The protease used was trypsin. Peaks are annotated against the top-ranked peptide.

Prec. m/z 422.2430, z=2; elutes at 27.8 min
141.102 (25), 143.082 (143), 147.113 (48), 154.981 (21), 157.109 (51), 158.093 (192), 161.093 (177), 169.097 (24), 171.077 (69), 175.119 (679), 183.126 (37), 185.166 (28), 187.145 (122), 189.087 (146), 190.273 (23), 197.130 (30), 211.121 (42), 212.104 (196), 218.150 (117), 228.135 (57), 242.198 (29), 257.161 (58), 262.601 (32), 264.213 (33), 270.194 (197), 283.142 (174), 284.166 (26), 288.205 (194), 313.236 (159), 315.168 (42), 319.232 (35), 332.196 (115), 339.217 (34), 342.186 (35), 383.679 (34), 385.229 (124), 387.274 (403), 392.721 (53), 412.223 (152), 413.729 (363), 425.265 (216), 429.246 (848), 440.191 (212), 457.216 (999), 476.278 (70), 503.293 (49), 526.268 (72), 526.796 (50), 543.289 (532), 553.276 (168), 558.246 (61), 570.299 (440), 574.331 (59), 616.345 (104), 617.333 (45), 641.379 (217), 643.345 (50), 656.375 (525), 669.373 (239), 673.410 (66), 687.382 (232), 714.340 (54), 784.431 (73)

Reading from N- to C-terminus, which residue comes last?
Arginine (R)

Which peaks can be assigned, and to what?
y1-H2O (157.109) | y1-NH3 (158.093) | y1 (175.119) | b2-NH3 (211.121) | y2-NH3 (257.161) | b3 (342.186) | y3 (387.274) | parent-NH3^2 (413.729) | b4-NH3 (440.191) | b4 (457.216) | b5-NH3 (553.276) | b5 (570.299) | y5 (616.345) | a6 (641.379) | b6 (669.373) | y6 (687.382)

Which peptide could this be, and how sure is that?
  RANDLVR | secure, 99%

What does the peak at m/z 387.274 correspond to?
For m/z 387.274, the assignment is y3: the last 3 residues (LVR), charge 1+.